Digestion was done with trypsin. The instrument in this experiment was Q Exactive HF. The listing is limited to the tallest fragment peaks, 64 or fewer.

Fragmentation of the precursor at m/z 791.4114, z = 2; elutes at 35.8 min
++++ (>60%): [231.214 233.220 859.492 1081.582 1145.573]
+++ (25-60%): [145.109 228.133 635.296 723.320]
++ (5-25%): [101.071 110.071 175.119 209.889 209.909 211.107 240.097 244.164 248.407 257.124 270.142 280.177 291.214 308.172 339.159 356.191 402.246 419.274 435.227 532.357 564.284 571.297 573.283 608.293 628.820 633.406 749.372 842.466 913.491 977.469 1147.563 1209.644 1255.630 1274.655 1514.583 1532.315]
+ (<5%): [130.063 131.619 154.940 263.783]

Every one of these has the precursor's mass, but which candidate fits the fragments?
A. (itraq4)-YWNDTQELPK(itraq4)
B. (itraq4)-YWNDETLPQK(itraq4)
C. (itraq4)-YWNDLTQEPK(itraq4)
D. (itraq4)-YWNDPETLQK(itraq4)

(itraq4)-YWNDPETLQK(itraq4), labeled D. Matched fragment ions of the b and y series: 6 for A, 7 for B, 6 for C and 9 for D.

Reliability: 99%
Assigned peaks: {"Imm-Q": 101.071, "tag ion": 145.109, "a1": 280.177, "y1": 291.214, "b1": 308.172, "y2-NH3": 402.246, "y2": 419.274, "y3": 532.357, "b3": 608.293, "y9-H2O²⁺": 628.820, "y4": 633.406, "b4": 723.320, "y6-NH3": 842.466, "y6": 859.492, "y9": 1274.655}